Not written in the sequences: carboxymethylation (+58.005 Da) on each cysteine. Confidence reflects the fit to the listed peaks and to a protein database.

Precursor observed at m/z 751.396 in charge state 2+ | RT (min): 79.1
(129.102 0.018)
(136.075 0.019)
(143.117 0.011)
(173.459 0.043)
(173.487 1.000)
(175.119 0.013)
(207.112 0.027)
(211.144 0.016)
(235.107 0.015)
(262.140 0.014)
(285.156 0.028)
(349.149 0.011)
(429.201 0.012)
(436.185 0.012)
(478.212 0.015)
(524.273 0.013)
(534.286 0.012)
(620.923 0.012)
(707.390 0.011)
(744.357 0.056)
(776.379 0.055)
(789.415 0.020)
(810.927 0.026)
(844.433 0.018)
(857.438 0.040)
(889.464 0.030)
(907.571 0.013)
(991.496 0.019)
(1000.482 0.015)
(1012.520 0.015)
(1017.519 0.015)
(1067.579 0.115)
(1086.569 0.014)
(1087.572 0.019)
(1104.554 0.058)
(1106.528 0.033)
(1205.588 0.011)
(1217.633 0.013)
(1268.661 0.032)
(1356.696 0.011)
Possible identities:
1. GLNLSQLGIQTDDK (confidence 0.90)
Modified residues: none; Elemental formula: C63H108N18O24; Theoretical neutral mass: 1500.7784 Da; Explained intensity: 13%; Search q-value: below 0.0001; Neutral mass: 1500.777 Da
Annotated peaks:
(129.102 0.018) <y_1-H2O>
(136.075 0.019) <none>
(143.117 0.011) <a_2>
(173.459 0.043) <none>
(173.487 1.000) <none>
(175.119 0.013) <none>
(207.112 0.027) <none>
(211.144 0.016) <none>
(235.107 0.015) <none>
(262.140 0.014) <y_2>
(285.156 0.028) <b_3>
(349.149 0.011) <none>
(429.201 0.012) <none>
(436.185 0.012) <none>
(478.212 0.015) <y_4>
(524.273 0.013) <none>
(534.286 0.012) <none>
(620.923 0.012) <none>
(707.390 0.011) <none>
(744.357 0.056) <none>
(776.379 0.055) <y_7>
(789.415 0.020) <none>
(810.927 0.026) <none>
(844.433 0.018) <none>
(857.438 0.040) <none>
(889.464 0.030) <y_8>
(907.571 0.013) <none>
(991.496 0.019) <none>
(1000.482 0.015) <none>
(1012.520 0.015) <none>
(1017.519 0.015) <y_9>
(1067.579 0.115) <none>
(1086.569 0.014) <none>
(1087.572 0.019) <none>
(1104.554 0.058) <y_10>
(1106.528 0.033) <none>
(1205.588 0.011) <none>
(1217.633 0.013) <y_11>
(1268.661 0.032) <none>
(1356.696 0.011) <none>
Apparently also in the isolation window: FSGGSPILGYYVDK, charge 2, m/z 751.88; its peaks: b_2 235.11, b_4 349.15, b_5 436.19, y_4 524.27, y_6 744.36, y_7 857.44, y_9 1067.58

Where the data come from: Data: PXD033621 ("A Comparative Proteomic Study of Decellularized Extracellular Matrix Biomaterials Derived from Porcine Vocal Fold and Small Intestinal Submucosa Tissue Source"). Taxonomy: Sus scrofa. Recorded for this sample: material: vocal fold; treatment: decellularized. Proteins were subjected to digestion with trypsin. The measurements were made on Orbitrap Fusion.